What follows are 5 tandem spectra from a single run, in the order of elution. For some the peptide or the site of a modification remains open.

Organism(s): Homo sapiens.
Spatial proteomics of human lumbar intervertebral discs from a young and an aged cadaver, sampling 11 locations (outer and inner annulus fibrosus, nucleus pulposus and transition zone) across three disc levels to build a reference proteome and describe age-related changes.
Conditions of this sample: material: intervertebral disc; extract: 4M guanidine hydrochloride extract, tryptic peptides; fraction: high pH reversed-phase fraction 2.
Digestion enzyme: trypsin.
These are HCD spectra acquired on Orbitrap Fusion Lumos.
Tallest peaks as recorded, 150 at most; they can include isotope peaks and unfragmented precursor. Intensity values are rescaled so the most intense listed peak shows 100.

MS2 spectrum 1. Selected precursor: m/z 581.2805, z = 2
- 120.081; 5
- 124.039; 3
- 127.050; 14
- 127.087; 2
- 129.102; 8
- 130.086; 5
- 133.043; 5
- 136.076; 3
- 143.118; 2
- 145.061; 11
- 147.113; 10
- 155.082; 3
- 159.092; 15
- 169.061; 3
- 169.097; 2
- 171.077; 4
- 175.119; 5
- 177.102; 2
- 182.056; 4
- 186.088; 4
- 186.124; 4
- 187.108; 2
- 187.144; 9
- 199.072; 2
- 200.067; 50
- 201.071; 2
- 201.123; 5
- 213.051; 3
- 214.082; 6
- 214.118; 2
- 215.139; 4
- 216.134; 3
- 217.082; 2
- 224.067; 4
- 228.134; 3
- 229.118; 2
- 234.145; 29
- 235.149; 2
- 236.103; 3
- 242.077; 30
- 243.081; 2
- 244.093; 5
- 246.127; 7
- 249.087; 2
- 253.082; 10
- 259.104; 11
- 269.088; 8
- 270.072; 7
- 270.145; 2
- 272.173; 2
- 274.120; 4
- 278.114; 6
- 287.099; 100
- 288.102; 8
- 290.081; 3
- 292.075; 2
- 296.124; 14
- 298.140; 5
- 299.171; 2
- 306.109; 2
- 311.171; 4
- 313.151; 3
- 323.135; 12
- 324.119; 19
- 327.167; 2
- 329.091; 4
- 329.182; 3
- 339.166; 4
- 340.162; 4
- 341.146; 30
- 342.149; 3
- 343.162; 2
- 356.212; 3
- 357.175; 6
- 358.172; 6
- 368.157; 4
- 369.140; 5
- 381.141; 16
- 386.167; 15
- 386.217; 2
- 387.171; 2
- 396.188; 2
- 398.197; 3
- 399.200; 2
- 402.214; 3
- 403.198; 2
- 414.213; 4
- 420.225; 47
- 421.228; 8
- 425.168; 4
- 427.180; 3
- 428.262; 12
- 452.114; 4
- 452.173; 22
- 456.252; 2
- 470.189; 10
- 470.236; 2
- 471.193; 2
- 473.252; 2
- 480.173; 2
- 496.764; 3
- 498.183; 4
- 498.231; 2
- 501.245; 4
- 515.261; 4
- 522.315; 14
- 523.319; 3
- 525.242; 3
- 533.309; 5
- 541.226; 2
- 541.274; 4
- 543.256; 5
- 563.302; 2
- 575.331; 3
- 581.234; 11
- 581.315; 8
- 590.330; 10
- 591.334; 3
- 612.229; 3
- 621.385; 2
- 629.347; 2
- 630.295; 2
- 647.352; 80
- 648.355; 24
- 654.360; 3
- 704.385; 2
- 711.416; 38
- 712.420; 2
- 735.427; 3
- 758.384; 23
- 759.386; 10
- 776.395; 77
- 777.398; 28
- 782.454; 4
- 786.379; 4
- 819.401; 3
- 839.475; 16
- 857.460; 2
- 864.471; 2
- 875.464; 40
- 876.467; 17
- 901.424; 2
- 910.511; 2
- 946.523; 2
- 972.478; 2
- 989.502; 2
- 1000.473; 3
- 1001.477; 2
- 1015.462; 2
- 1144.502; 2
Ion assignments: 147.113 y(1) +K, 234.145 y(2) +S, 420.225 y(3) +W, 533.309 y(4) +I, 590.330 y(5) +G, 647.352 y(6) +G, 776.395 y(7) +E, 875.464 y(8) +V, 989.502 y(9) +N, 287.099 b(2) +D[Carbamidomethyl]N, 386.167 b(3) +V, 129.102 y(1)-H2O, 130.086 y(1)-NH3, 216.134 y(2)-H2O, 402.214 y(3)-H2O, 403.198 y(3)-NH3, 629.347 y(6)-H2O, 758.384 y(7)-H2O, 857.460 y(8)-H2O, 972.478 y(9)-NH3, 269.088 b(2)-H2O, 270.072 b(2)-NH3, 368.157 b(3)-H2O, 369.140 b(3)-NH3, 498.183 b(4)-NH3, 612.229 b(6)-NH3, 145.061 a(1), 259.104 a(2), 358.172 a(3), 186.124 NV-CO internal, 201.123 VE-CO internal, 214.118 NV internal, 228.134 GGI internal, 229.118 VE internal, 244.093 EGG internal, 274.120 WS internal, 343.162 NVE internal, 357.175 EGGI internal, 414.213 GGIW internal, 159.092 Imm-W, 235.149 y(2) 13C, 288.102 b(2) 13C, 387.171 b(3) 13C, 421.228 y(3) 13C, 591.334 y(5) 13C, 648.355 y(6) 13C, 759.386 y(7)-H2O 13C, 777.398 y(7) 13C, 876.467 y(8) 13C
Shortlist:
* D[Carbamidomethyl]NVEGGIWSK - 0.45
* [Carbamidomethyl]-DNVEGGIWSK - 0.30
Observed mass: 1160.546 Da

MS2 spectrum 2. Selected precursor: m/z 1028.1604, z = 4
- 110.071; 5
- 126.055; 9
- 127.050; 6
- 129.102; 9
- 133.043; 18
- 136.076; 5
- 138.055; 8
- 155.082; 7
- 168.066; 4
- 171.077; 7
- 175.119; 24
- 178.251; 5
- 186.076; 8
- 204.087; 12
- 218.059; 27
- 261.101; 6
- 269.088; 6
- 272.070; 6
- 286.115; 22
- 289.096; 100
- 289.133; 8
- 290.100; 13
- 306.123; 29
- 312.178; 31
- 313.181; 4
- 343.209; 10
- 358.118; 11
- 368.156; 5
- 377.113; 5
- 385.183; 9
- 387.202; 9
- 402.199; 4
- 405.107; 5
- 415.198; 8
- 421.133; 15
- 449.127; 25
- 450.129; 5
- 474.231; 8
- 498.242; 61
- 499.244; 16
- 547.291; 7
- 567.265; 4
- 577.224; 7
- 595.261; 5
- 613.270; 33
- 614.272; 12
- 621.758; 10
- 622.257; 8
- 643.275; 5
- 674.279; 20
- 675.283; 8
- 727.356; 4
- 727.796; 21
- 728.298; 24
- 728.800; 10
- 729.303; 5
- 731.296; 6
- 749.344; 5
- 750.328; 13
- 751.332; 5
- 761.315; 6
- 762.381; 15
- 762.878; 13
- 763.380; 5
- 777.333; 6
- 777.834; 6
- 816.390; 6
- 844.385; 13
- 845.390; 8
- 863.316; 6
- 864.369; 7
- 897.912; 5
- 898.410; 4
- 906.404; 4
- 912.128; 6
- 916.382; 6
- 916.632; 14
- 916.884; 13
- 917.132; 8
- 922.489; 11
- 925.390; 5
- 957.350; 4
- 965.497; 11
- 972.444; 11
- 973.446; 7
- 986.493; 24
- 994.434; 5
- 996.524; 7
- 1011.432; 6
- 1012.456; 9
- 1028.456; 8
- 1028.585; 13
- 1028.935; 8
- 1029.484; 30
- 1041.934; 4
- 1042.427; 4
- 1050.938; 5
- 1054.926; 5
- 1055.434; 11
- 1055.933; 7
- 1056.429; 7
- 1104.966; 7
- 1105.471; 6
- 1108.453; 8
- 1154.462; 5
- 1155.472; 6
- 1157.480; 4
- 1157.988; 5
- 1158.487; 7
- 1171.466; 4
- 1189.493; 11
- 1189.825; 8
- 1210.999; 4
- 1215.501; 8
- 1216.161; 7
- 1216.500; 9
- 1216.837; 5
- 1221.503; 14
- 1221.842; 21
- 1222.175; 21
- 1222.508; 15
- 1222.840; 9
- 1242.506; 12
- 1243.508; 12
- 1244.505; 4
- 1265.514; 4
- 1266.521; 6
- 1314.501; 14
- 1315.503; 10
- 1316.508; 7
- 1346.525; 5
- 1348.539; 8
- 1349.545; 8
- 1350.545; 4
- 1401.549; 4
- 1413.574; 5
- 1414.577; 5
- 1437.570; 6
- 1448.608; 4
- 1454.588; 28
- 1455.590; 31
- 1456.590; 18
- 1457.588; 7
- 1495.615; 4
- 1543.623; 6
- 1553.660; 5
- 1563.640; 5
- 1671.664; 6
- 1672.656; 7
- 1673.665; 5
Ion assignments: 175.119 y(1) +R, 312.178 y(2) +H, 498.242 y(4) +GE, 613.270 y(5) +N[Deamidated], 750.328 y(6) +H, 864.369 y(7) +N, 1011.432 y(8) +F, 1171.466 y(9) +C[Carbamidomethyl], 1242.506 y(10) +A, 621.758 y(10) 2+, 1454.588 y(12) +PD, 727.796 y(12) 2+, 1553.660 y(13) +V, 777.333 y(13) 2+, 1157.480 y(19) 2+, 1265.514 y(21) 2+ +TD, 218.059 b(2) +C[Carbamidomethyl]G, 289.096 b(3) +A, 449.127 b(4) +C[Carbamidomethyl], 863.316 b(8), 595.261 y(5)-H2O, 1437.570 y(12)-NH3, 1543.623 y(26)-NH3 2+, 133.043 a(1), 261.101 a(3), 421.133 a(4), 155.082 PG internal, 289.133 C[Carbamidomethyl]K internal, 377.113 C[Carbamidomethyl]TD internal, 405.107 DEC[Carbamidomethyl] internal, 415.198 PPGY internal, 577.224 PGYSGN[Deamidated] internal, 110.071 Imm-H, 136.076 Imm-Y, 290.100 b(3) 13C, 313.181 y(2) 13C, 450.129 b(4) 13C, 499.244 y(4) 13C, 614.272 y(5) 13C, 622.257 y(10) 2+ 13C, 728.298 y(12) 2+ 13C, 728.800 y(12) 2+ 13C2, 729.303 y(12) 2+ 13C3, 751.332 y(6) 13C, 777.834 y(13) 2+ 13C, 1157.988 y(19) 2+ 13C, 1158.487 y(19) 2+ 13C2, 1243.508 y(10) 13C, 1244.505 y(10) 13C2, 1455.590 y(12) 13C, 1456.590 y(12) 13C2, 1457.588 y(12) 13C3
Shortlist:
* C[Carbamidomethyl]GAC[Carbamidomethyl]PPGYSGN[Deamidated]GIQC[Carbamidomethyl]TDVDEC[Carbamidomethyl]KEVPDAC[Carbamidomethyl]FNHN[Deamidated]GEHR - 0.70
Observed mass: 4108.612 Da

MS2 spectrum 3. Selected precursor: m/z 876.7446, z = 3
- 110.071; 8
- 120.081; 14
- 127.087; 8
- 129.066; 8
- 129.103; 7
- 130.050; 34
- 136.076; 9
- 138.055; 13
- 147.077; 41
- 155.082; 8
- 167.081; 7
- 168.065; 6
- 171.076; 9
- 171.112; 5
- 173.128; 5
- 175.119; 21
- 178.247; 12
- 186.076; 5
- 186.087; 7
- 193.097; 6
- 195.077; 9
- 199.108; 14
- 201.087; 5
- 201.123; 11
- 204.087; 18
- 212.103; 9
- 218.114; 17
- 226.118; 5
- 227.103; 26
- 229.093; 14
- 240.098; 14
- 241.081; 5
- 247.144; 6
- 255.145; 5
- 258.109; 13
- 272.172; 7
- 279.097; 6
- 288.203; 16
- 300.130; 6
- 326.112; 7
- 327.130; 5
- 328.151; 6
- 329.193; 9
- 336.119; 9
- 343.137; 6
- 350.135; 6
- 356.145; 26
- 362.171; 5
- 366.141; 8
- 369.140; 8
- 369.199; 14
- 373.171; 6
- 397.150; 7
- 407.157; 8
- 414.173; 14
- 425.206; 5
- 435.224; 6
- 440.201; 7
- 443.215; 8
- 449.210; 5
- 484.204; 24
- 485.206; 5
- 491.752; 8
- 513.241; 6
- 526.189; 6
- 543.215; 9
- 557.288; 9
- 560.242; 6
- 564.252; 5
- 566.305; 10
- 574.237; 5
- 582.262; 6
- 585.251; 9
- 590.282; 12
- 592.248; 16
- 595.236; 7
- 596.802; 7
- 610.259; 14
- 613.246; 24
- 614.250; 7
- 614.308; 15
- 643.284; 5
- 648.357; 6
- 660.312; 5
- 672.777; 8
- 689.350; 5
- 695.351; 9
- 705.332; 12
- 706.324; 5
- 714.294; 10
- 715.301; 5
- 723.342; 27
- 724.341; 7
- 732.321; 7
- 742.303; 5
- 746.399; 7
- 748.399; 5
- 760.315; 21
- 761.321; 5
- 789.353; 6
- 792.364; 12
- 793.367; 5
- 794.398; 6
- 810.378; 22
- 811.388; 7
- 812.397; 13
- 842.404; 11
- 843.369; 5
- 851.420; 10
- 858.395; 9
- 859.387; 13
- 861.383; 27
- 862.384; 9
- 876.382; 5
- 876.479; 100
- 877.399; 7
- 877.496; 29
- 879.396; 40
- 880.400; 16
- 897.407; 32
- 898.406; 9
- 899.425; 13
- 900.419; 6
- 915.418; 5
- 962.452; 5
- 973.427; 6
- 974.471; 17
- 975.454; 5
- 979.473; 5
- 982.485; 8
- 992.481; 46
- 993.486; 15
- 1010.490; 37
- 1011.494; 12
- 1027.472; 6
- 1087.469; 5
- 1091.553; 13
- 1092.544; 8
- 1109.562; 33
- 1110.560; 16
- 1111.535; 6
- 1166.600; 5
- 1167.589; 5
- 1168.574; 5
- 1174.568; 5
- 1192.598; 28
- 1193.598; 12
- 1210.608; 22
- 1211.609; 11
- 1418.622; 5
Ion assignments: 147.077 y(1) +Q, 218.114 y(2) +A, 560.242 y(5) +NNN, 1418.622 y(12), 258.109 b(2) +EQ, 610.259 b(5) +QSH, 723.342 b(6) +L, 362.171 b(6) 2+, 810.378 b(7) +S, 897.407 b(8) +S, 449.210 b(8) 2+, 1010.490 b(9) +I, 1109.562 b(10) +V, 1210.608 b(11) +T, 129.066 y(1)-H2O, 130.050 y(1)-NH3, 201.087 y(2)-NH3, 543.215 y(5)-NH3, 789.353 y(7)-NH3, 240.098 b(2)-H2O, 241.081 b(2)-NH3, 369.140 b(3)-NH3, 592.248 b(5)-H2O, 705.332 b(6)-H2O, 792.364 b(7)-H2O, 879.396 b(8)-H2O, 440.201 b(8)-H2O 2+, 992.481 b(9)-H2O, 1091.553 b(10)-H2O, 1192.598 b(11)-H2O, 596.802 b(11)-H2O 2+, 582.262 a(5), 695.351 a(6), 171.112 TP-CO internal, 173.128 LS-CO internal, 186.087 NA internal, 199.108 TP internal, 201.123 LS internal, 227.103 PE internal, 229.093 NN internal, 247.144 FV internal, 300.130 NNA internal, 328.151 TPE internal, 343.137 NNN internal, 356.145 PEE internal, 414.173 NNNA internal, 484.204 PEEQ internal, 613.246 PEEQE internal, 760.315 PEEQEF internal, 110.071 Imm-H, 120.081 Imm-F, 485.206 PEEQ internal 13C, 614.250 PEEQE internal 13C, 724.341 b(6) 13C, 761.321 PEEQEF internal 13C, 793.367 b(7)-H2O 13C, 811.388 b(7) 13C, 880.400 b(8)-H2O 13C, 898.406 b(8) 13C, 993.486 b(9)-H2O 13C, 1011.494 b(9) 13C, 1110.560 b(10) 13C, 1193.598 b(11)-H2O 13C, 1211.609 b(11) 13C
Shortlist:
* EQQSHLSSIVTPEEQEFVNNNAQ - 0.99
Chemical formula: C110H170N32O43
Error: +0.8 ppm
Observed mass: 2627.212 Da
Termini: one end was not made by the enzyme

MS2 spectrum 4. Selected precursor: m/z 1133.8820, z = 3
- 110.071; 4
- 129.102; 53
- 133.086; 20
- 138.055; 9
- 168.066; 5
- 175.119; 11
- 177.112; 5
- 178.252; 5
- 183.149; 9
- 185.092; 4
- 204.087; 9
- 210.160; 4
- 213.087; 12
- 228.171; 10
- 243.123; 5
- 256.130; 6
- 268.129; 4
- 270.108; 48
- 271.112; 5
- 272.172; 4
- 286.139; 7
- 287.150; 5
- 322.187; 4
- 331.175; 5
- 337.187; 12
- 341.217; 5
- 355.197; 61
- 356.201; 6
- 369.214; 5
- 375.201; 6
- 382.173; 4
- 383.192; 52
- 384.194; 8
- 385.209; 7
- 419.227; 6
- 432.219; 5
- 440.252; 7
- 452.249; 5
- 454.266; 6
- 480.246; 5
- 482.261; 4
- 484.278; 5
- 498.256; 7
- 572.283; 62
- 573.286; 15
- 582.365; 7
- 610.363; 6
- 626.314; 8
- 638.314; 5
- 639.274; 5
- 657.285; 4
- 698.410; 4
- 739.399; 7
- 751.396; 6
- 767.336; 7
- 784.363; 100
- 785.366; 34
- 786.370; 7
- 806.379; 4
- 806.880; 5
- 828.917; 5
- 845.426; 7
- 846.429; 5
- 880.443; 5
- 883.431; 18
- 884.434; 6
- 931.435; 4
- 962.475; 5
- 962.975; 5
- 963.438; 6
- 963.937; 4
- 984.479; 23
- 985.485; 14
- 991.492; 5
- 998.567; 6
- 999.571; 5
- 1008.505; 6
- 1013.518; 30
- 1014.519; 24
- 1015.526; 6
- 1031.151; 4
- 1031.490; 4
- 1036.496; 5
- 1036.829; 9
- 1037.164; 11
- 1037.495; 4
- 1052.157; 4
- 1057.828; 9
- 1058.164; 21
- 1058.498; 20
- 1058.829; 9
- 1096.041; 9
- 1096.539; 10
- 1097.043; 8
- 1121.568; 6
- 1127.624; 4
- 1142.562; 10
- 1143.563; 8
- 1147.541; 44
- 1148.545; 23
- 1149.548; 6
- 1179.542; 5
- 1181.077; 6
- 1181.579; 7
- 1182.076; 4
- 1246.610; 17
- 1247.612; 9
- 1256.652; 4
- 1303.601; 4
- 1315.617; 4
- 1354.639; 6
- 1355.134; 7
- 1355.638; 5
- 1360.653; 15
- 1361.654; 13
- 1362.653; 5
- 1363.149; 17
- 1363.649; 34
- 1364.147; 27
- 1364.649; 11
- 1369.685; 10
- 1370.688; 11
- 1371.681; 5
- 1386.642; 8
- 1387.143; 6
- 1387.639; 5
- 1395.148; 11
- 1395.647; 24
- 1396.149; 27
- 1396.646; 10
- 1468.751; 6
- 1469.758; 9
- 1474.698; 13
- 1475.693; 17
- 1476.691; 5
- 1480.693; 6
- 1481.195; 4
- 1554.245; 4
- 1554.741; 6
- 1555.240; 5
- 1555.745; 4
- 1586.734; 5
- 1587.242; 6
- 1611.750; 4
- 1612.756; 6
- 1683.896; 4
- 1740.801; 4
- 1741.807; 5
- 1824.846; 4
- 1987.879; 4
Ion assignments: 175.119 y(1) +R, 322.187 y(2) +F, 572.283 y(4) +SY, 784.363 y(6) +PD, 883.431 y(7) +V, 984.479 y(8) +T, 1147.541 y(9) +Y, 1246.610 y(10) +V, 1360.653 y(11) +N, 1474.698 y(12) +N, 1611.750 y(13) +H, 806.379 y(13) 2+, 1740.801 y(14) +E, 1303.601 y(21) 2+, 1395.647 y(23) 2+ +PS, 1480.693 y(25) 2+ +GL, 1586.734 y(27) 2+ +PD, 1058.164 y(27) 3+, 228.171 b(2) +KV, 440.252 b(4) +PD, 767.336 y(6)-NH3, 1363.649 y(23)-CH4SO 2+, 1386.642 y(23)-H2O 2+, 1554.741 y(27)-CH4SO 2+, 210.160 b(2)-H2O, 480.246 b(5)-NH3, 256.130 PSA internal, 270.108 PDG internal, 286.139 DGL internal, 355.197 GLPS internal, 369.214 LPSA internal, 383.192 PDGL internal, 498.256 PSALE internal, 110.071 Imm-H, 271.112 PDG internal 13C, 356.201 GLPS internal 13C, 384.194 PDGL internal 13C, 573.286 y(4) 13C, 785.366 y(6) 13C, 786.370 y(6) 13C2, 806.880 y(13) 2+ 13C, 884.434 y(7) 13C, 985.485 y(8) 13C, 1058.498 y(27) 3+ 13C, 1058.829 y(27) 3+ 13C2, 1148.545 y(9) 13C, 1149.548 y(9) 13C2, 1247.612 y(10) 13C, 1361.654 y(11) 13C, 1362.653 y(11) 13C2, 1364.147 y(23)-CH4SO 2+ 13C, 1364.649 y(23)-CH4SO 2+ 13C2, 1387.143 y(23)-H2O 2+ 13C, 1387.639 y(23)-H2O 2+ 13C2, 1396.149 y(23) 2+ 13C, 1396.646 y(23) 2+ 13C2, 1475.693 y(12) 13C, 1476.691 y(12) 13C2, 1481.195 y(25) 2+ 13C, 1555.240 y(27)-CH4SO 2+ 13C, 1555.745 y(27)-CH4SO 2+ 13C2, 1587.242 y(27) 2+ 13C, 1612.756 y(13) 13C, 1741.807 y(14) 13C
Shortlist:
* KVPDGLPSALEQ[Deamidated]LYM[Oxidation]EHNNVYTVPDSYFR - 0.80
Observed mass: 3398.624 Da

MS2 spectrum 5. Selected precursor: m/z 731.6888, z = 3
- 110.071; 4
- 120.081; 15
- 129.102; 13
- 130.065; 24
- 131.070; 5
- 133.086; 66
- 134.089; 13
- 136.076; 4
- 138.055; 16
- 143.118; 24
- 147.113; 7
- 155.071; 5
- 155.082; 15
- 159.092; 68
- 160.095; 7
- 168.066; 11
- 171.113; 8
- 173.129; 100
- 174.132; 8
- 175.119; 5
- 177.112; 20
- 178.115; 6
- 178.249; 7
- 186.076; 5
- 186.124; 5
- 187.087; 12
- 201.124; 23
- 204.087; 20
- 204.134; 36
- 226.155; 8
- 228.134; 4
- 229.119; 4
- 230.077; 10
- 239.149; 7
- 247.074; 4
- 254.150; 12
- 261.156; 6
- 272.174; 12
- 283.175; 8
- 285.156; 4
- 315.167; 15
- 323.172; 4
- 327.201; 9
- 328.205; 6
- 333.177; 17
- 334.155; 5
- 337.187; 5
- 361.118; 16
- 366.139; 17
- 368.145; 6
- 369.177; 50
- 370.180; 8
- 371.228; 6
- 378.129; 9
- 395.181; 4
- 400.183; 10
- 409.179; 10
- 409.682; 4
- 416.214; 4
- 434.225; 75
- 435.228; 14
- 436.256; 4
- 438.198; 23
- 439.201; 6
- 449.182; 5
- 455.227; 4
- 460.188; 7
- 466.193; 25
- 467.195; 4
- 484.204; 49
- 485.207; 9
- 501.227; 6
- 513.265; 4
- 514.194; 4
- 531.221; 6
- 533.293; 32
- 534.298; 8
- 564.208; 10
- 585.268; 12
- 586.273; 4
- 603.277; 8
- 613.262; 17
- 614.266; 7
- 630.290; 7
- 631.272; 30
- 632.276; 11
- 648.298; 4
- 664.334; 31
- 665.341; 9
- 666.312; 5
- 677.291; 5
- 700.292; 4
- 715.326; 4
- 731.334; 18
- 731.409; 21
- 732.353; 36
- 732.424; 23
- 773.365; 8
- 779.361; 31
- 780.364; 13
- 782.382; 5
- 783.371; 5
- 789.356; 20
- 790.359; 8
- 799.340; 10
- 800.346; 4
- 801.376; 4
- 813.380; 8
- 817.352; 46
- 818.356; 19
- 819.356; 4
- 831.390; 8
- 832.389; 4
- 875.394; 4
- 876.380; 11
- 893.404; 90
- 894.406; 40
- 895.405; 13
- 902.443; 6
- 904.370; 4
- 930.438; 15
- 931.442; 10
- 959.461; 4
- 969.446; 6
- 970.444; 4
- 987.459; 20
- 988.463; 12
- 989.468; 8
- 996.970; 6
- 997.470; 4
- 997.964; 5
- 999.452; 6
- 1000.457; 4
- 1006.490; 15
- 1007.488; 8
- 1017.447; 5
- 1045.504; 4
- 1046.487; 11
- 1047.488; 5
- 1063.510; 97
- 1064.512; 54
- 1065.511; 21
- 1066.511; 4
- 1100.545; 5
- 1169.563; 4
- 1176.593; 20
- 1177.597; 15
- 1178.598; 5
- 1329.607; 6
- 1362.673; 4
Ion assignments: 147.113 y(1) +K, 204.134 y(2) +G, 333.177 y(3) +E, 434.225 y(4) +T, 533.293 y(5) +V, 664.334 y(6) +M, 779.361 y(7) +D, 893.404 y(8) +N, 1006.490 y(9) +I, 1063.510 y(10) +G, 1176.593 y(11) +L, 1362.673 y(12) +W, 996.970 y(18) 2+, 201.124 b(2) +SL, 831.390 b(8), 129.102 y(1)-H2O, 186.124 y(2)-H2O, 315.167 y(3)-H2O, 416.214 y(4)-H2O, 875.394 y(8)-H2O, 876.380 y(8)-NH3, 438.198 y(8)-H2O 2+, 1045.504 y(10)-H2O, 1046.487 y(10)-NH3, 337.187 b(4)-H2O, 436.256 b(5)-H2O, 666.312 b(7)-H2O, 813.380 b(8)-H2O, 999.452 b(9)-H2O, 1169.563 b(11)-H2O, 173.129 a(2), 143.118 LG-CO internal, 155.082 PG internal, 171.113 LG internal, 228.134 IN internal, 230.077 ND internal, 247.074 DM internal, 254.150 PGV internal, 285.156 GIN internal, 334.155 FW internal, 361.118 NDM internal, 369.177 PGVN[Deamidated] internal, 378.129 N[Deamidated]DF internal, 400.183 GIND internal, 449.182 DFW internal, 460.188 NDMV internal, 484.204 PGVN[Deamidated]D internal, 564.208 N[Deamidated]DFW internal, 631.272 PGVN[Deamidated]DF internal, 120.081 Imm-F, 159.092 Imm-W, 160.095 Imm-W 13C, 174.132 a(2) 13C, 370.180 PGVN[Deamidated] internal 13C, 435.228 y(4) 13C, 485.207 PGVN[Deamidated]D internal 13C, 534.298 y(5) 13C, 632.276 PGVN[Deamidated]DF internal 13C, 665.341 y(6) 13C, 780.364 y(7) 13C, 832.389 b(8) 13C, 894.406 y(8) 13C, 895.405 y(8) 13C2, 997.470 y(18) 2+ 13C, 997.964 y(18) 2+ 13C2, 1000.457 b(9)-H2O 13C, 1007.488 y(9) 13C, 1047.488 y(10)-NH3 13C, 1064.512 y(10) 13C, 1065.511 y(10) 13C2, 1066.511 y(10) 13C3, 1177.597 y(11) 13C, 1178.598 y(11) 13C2
Shortlist:
* SLPGVN[Deamidated]DFWLGINDMVTEGK - 0.98
Chemical formula: C98H149N23O32S
Error: -0.6 ppm
Observed mass: 2192.045 Da